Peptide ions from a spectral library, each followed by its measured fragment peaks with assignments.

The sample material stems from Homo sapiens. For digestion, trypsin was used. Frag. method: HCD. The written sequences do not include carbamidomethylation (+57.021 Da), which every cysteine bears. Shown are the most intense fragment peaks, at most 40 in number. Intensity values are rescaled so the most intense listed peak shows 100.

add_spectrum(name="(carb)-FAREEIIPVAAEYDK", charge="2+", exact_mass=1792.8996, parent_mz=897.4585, MZ=[115.573, 120.082, 123.991, 129.103, 129.801, 130.087, 136.076, 137.873, 143.081, 147.113, 150.012, 159.656, 161.528, 169.133, 175.642, 197.128, 208.978, 216.562, 262.139, 268.166, 272.124, 425.202, 461.693, 468.243, 496.988, 554.246, 625.283, 676.302, 696.320, 746.348, 789.388, 859.469, 874.475, 892.441, 902.472, 1005.536, 1098.594, 1169.641, 1369.720, 1647.790], height=[3, 4, 3, 12, 3, 14, 10, 4, 5, 51, 3, 4, 4, 6, 4, 8, 4, 5, 41, 23, 9, 60, 6, 10, 12, 21, 26, 12, 27, 8, 25, 10, 13, 85, 100, 10, 13, 10, 33, 11], assignment=["", "imm. F", "", "y1-H2O", "", "y1-NH3", "imm. Y", "", "internal AA", "y1", "", "", "", "internal PV-CO", "", "internal PV", "", "", "y2", "internal PVA", "internal AAE", "y3", "", "internal PVAAE", "", "y4", "y5", "b5", "y6", "", "b6", "", "a7", "y8", "b7", "", "b9", "b10", "b12", "b14"])
Probability correct: 99%

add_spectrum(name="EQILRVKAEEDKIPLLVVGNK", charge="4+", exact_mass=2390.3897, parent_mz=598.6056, MZ=[120.081, 129.102, 183.149, 211.144, 240.098, 249.123, 258.109, 276.168, 277.118, 318.177, 324.227, 390.201, 417.245, 420.271, 423.295, 502.959, 506.287, 512.294, 516.314, 534.249, 537.315, 551.330, 591.848, 594.352, 619.347, 629.403, 647.341, 656.348, 711.391, 712.404, 720.395, 721.427, 742.484, 762.939, 763.438, 767.933, 776.939, 808.468, 839.534, 921.555], height=[8, 23, 15, 15, 8, 13, 7, 5, 24, 12, 7, 6, 22, 31, 6, 7, 6, 7, 22, 7, 7, 100, 5, 9, 9, 26, 13, 6, 14, 5, 20, 17, 8, 6, 6, 17, 16, 21, 49, 16], assignment=["", "y1-H2O", "internal IP-CO", "internal IP", "b2-H2O", "", "b2", "", "", "y3", "internal IPL", "", "y4", "y8 2+", "internal PLLV", "", "", "", "y5", "", "", "", "", "p-NH3 4+", "", "y6", "b11-H2O 2+", "b11 2+", "b12-H2O 2+", "", "b12 2+", "", "y7", "y14 2+", "y14 2+ M+1", "b13-H2O 2+", "b13 2+", "", "y8", "b8-NH3"])
Probability correct: 99%

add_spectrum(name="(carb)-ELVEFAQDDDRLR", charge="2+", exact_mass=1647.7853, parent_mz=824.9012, MZ=[102.055, 120.081, 145.061, 173.055, 175.119, 185.165, 210.149, 213.160, 215.139, 229.118, 241.118, 243.134, 258.145, 286.139, 288.203, 340.187, 342.202, 368.181, 385.208, 427.277, 444.304, 497.224, 514.250, 524.293, 541.321, 542.303, 559.331, 656.347, 657.330, 674.358, 772.358, 816.387, 883.393, 900.418, 928.449, 971.453, 1075.516, 1118.522, 1229.557, 1247.566], height=[12, 10, 21, 90, 34, 10, 6, 8, 13, 16, 10, 16, 9, 100, 18, 9, 12, 16, 39, 12, 37, 10, 12, 10, 9, 12, 15, 8, 9, 10, 12, 6, 6, 11, 7, 21, 6, 18, 6, 13], assignment=["imm. E", "imm. F", "a1", "b1", "y1", "internal LV-CO", "", "internal LV", "", "internal VE", "", "", "a2", "b2", "y2", "", "internal LVE", "", "b3", "y3-NH3", "y3", "", "b4", "", "y4-H2O", "y4-NH3", "y4", "y5-H2O", "y5-NH3", "y5", "y6-NH3", "p-NH3 2+", "", "y7-NH3", "", "y8-NH3", "", "y9-NH3", "", "y10-NH3"])
Probability correct: 99%

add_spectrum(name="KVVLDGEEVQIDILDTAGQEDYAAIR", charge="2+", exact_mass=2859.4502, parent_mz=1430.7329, MZ=[129.102, 175.119, 183.149, 288.203, 327.239, 359.240, 430.277, 440.322, 555.350, 593.340, 643.290, 708.367, 741.413, 837.409, 870.453, 969.523, 1022.489, 1093.529, 1097.581, 1194.574, 1210.667, 1309.601, 1325.694, 1421.727, 1422.226, 1422.700, 1438.776, 1535.771, 1551.855, 1650.799, 1666.892, 1763.886, 1838.962, 1874.915, 1891.944, 1991.027, 2120.051, 2268.125, 2306.107, 2421.135], height=[11, 33, 12, 13, 13, 22, 20, 20, 97, 82, 11, 25, 23, 20, 43, 70, 54, 33, 37, 98, 51, 65, 39, 23, 62, 100, 23, 46, 23, 70, 28, 39, 13, 19, 41, 21, 14, 12, 40, 12], assignment=["", "y1", "", "y2", "b3", "y3", "y4", "b4", "b5", "y5", "", "y6", "b7", "y7", "b8", "b9", "y9", "y10", "b10", "y11", "b11", "y12", "b12", "p-H2O 2+", "p-NH3 2+", "", "b13", "y14", "b14", "y15", "b15", "y16", "b17", "y17-NH3", "y17", "", "y19", "b21", "y21", "y22"])
Probability correct: 99%

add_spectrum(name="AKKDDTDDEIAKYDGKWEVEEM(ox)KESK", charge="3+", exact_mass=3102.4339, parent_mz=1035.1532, MZ=[129.103, 200.140, 234.145, 443.261, 558.289, 748.359, 766.325, 777.310, 785.302, 788.310, 804.869, 889.398, 897.433, 947.438, 951.455, 963.436, 968.784, 992.797, 995.471, 1008.479, 1013.827, 1018.440, 1023.477, 1029.155, 1105.040, 1124.517, 1165.543, 1273.587, 1310.607, 1331.115, 1331.604, 1388.614, 1421.158, 1435.650, 1452.675, 1495.690, 1531.654, 1553.620, 1569.586, 1608.756], height=[95, 36, 22, 16, 28, 37, 59, 46, 51, 21, 21, 18, 35, 15, 15, 20, 54, 16, 17, 22, 100, 15, 17, 78, 15, 19, 21, 18, 30, 15, 27, 31, 16, 15, 26, 17, 44, 21, 16, 17], assignment=["y1-H2O", "b2", "y2", "b4", "b5", "y12 2+", "", "", "", "", "b14 2+", "b8", "b16 2+", "", "y15 2+", "", "", "", "y8", "", "p-CH4SO 3+", "b9", "", "p-H2O 3+", "", "y9", "y19 2+", "y21 2+", "y10", "y22 2+", "", "y23 2+", "", "b24 2+", "y24 2+", "y12", "", "", "", "b14"])
Probability correct: 99%